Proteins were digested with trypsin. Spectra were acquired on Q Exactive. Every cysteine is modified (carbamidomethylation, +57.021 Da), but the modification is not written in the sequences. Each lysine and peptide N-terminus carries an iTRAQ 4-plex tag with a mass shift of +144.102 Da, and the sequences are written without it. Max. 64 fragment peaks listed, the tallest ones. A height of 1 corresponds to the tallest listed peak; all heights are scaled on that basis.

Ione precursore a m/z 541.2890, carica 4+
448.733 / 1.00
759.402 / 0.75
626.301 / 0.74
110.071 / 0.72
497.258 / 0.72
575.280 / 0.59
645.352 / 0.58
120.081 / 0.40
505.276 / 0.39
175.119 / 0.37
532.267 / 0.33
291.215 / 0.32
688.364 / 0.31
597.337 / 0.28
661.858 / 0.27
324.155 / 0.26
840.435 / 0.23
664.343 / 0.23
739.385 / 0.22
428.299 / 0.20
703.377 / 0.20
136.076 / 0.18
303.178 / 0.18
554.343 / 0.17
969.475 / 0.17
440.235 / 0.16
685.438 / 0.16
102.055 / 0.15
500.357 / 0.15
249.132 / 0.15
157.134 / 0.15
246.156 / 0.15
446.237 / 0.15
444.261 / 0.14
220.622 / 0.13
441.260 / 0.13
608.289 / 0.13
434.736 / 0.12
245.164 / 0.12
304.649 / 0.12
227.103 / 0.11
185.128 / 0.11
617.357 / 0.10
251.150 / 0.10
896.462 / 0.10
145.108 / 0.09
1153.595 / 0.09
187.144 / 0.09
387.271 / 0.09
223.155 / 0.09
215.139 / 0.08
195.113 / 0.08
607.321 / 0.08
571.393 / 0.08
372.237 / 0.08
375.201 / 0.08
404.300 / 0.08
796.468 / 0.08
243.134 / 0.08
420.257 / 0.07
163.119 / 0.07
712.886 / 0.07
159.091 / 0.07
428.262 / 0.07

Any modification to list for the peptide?
Negative.

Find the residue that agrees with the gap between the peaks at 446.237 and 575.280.
Measured gap 129.043 versus residue mass 129.043: a match to glutamate (E).

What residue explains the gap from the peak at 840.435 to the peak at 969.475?
A difference of 129.040 is observed; it matches glutamate (E), residue mass 129.043.

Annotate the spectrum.
Imm-E (102.055), Imm-H (110.071), whole tag (145.108), internal IA-CO (157.134), y1 (175.119), internal IA (185.128), internal TL-CO (187.144), internal TL (215.139), y3 2+ (220.622), internal HI-CO (223.155), internal EI (243.134), b1 (246.156), y4 2+ (249.132), internal HI (251.150), y2 (303.178), y5-H2O 2+ (304.649), b2 (375.201), y3 (440.235), b3 (446.237), b7 2+ (448.733), y4 (497.258), b8 2+ (505.276), b4 (575.280), b10 2+ (597.337), y5-H2O (608.289), y5 (626.301), b11 2+ (661.858), b5 (688.364), b12-H2O 2+ (703.377), y6 (739.385), b6 (759.402), y7 (840.435), b7 (896.462), y8 (969.475), y10 (1153.595)

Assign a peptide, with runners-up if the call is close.
TEAEIAHIALETLEGHQR
Confidence in the match: firm

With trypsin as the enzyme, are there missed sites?
Missed sites: 0.

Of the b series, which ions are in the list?
b1, b2, b3, b4, b5, b6, b7, b8, b10 and b11.

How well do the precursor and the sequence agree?
The computed m/z is 541.2885; the error is therefore +0.9 ppm.

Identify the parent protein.
Flotillin-1 (Flot1, O08917), residues 92 to 109; the same sequence is also encoded elsewhere (other genes: 1).